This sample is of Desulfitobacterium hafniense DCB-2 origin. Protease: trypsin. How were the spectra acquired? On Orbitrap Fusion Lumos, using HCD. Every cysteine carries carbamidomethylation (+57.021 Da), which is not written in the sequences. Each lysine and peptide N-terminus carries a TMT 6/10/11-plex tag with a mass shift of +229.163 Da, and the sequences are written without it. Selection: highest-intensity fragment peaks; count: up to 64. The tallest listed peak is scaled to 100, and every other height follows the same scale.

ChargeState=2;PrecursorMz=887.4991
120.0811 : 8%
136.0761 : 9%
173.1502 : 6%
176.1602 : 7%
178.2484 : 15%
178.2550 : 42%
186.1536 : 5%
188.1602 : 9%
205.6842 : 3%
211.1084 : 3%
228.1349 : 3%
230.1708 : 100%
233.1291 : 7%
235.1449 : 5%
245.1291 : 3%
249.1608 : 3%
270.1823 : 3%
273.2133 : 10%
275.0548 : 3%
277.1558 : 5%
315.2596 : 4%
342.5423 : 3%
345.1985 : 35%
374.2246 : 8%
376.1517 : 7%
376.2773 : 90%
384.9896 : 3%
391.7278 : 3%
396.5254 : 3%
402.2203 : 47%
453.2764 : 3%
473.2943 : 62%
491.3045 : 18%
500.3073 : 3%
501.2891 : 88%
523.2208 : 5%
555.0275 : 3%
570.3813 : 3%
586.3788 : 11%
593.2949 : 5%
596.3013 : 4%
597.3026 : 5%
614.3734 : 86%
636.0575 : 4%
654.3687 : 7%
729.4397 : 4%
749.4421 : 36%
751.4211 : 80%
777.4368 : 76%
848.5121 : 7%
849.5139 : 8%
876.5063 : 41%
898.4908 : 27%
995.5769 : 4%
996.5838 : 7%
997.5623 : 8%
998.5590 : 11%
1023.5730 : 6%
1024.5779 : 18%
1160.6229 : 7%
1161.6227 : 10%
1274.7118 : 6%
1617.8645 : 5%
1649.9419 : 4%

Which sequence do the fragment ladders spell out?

For the precursor at m/z 887.4991 in charge state 2+, the neutral mass is 1772.984 Da.

Reading from the C-terminal end, the y series starts at water plus a proton (19.018):
y1 376.2773: +357.2595 = K(+229.16)
y2 491.3045: +115.0272 = D
y3 654.3687: +163.0642 = Y
y4 751.4211: +97.0524 = P
y5 898.4908: +147.0697 = F
y6 997.5623: +99.0715 = V
y7 1160.6229: +163.0606 = Y
Spacing between the final y ion and MH+: 613.37 = a gap of unknown composition

b ladder from the N-terminus, baseline proton = 1.007:
b1 345.1985: +344.1912 = D with the terminal +229.16
b2 402.2203: +57.0218 = G
b3 501.2891: +99.0688 = V
b4 614.3734: +113.0843 = L/I
b5 777.4368: +163.0634 = Y
b6 876.5063: +99.0695 = V
b7 1023.5730: +147.0667 = F

Peptide matched to the spectrum: DGVLYVFPYDK, computed mass 1772.975 Da. Telling L from I takes more than these masses.

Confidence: firm, 99%
Ions assigned: 120.0811: Imm-F | 136.0761: Imm-Y | 230.1708: intact tag | 245.1291: int. FP | 249.1608: int. LY-CO | 270.1823: int. GVL | 277.1558: int. LY | 345.1985: b1 | 374.2246: a2 | 376.1517: int. PYD | 376.2773: y1 | 402.2203: b2 | 473.2943: a3 | 491.3045: y2 | 501.2891: b3 | 523.2208: int. FPYD | 586.3788: a4 | 614.3734: b4 | 654.3687: y3 | 749.4421: a5 | 751.4211: y4 | 777.4368: b5 | 848.5121: a6 | 876.5063: b6 | 898.4908: y5 | 995.5769: a7 | 997.5623: y6 | 1023.5730: b7 | 1160.6229: y7 | 1161.6227: y7 isotope